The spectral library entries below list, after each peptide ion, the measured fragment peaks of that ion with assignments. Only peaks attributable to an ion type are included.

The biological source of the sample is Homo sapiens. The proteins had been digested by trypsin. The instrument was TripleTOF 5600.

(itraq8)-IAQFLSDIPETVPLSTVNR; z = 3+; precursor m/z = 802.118
199.109	9	PE-CO internal
200.105	5	AQ internal
227.103	19	PE internal
272.138	4	y2-NH3
298.174	4	TVP internal
310.143	36	PET-H2O internal
328.152	14	PET internal
418.300	27	b1
489.338	14	b2
576.311	15	y5
589.403	4	a3
606.841	3	y11++
617.388	23	b3
764.458	28	b4
786.448	100	y7
849.555	3	a5
877.541	7	b5
964.595	3	b6
986.546	4	y9
1079.600	41	b7
1115.628	4	y10
1192.690	25	b8
Estimated confidence: almost certain